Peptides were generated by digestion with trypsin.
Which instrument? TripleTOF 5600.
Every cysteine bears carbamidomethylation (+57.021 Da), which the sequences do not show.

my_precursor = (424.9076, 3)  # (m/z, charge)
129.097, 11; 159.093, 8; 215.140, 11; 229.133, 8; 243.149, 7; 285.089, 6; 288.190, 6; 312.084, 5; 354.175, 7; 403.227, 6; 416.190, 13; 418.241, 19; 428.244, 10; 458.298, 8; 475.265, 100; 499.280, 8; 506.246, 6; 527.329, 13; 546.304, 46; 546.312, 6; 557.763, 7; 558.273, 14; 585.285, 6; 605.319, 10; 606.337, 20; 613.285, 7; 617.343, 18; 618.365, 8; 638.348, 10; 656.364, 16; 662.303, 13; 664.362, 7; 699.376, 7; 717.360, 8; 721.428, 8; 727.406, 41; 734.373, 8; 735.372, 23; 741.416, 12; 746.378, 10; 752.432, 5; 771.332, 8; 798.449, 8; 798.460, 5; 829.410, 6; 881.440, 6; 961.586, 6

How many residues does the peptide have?
The peptide is 13 residues long.

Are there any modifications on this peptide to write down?
Modifications to report: none.

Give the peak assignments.
475.265 (y(5)), 546.304 (y(6)), 727.406 (b(7)), 418.241 (y(4)), 617.343 (y(7)), 656.364 (b(6)), 527.329 (b(5)), 428.244 (b(4)), 638.348 (b(6)-H2O), 746.378 (y(8)), 229.133 (y(5)-H2O^2), 798.449 (b(8))

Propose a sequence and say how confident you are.
1. AKEVVEAAGGSVR, 99%